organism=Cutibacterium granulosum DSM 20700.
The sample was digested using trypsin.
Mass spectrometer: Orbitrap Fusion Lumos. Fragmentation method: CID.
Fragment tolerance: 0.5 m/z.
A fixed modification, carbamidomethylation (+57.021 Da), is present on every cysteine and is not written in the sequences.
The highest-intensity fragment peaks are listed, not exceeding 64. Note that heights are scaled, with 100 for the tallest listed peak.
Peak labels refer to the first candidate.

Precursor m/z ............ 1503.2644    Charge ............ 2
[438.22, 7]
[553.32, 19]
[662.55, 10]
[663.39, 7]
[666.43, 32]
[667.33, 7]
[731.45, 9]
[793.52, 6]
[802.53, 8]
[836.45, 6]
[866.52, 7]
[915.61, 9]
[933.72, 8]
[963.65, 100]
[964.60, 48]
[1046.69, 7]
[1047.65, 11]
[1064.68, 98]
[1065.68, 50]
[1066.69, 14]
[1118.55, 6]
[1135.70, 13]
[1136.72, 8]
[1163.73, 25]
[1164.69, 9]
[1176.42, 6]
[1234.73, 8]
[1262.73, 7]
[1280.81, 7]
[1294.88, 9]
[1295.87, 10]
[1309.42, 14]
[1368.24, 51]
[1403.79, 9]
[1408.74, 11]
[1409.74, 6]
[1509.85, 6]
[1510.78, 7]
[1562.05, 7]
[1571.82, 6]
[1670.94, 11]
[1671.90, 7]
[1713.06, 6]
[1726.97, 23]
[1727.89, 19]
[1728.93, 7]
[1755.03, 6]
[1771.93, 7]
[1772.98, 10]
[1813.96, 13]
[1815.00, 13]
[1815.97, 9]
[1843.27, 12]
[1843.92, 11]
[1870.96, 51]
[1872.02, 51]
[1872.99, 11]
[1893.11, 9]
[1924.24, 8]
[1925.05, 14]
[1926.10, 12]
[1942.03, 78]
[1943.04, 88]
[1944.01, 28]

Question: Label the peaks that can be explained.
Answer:
438.22  y4
553.32  y5 +D
666.43  y6 +L
866.52  y8 +TV
963.65  y9 +P
1163.73  y11 +VT
1294.88  y12 +M
1408.74  y13 +N
1509.85  y14 +T
1726.97  y16 +GC
1813.96  y17 +S
1870.96  y18 +G
1942.03  y19 +A
933.72  b10
1135.70  b12 +MA
731.45  b8-H2O
802.53  b9-H2O
915.61  b10-H2O
1925.05  b20-NH3
1047.65  y10-NH3 or b11-NH3
1064.68  y10 or b11
667.33  y6 iso1
964.60  y9 iso1
1136.72  b12 iso1
1164.69  y11 iso1
1409.74  y13 iso1
1510.78  y14 iso1
1727.89  y16 iso1
1815.00  y17 iso1
1872.02  y18 iso1
1926.10  b20-NH3 iso1
1943.04  y19 iso1

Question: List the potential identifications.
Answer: SLAPLGPLALMAGSGCTNMVTPTVLDAGYK
Est. probability: 0.99

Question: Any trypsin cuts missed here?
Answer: It has none.

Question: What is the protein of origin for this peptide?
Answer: Peptidase M20 dimerisation domain-containing protein (L860_03140, A0A9X5LVM8), residues 279 to 308; the same sequence is also encoded elsewhere (other genes: 2).

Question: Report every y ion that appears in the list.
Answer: y4, y5, y6, y8, y9, y11, y12, y13, y14, y16, y17, y18 and y19.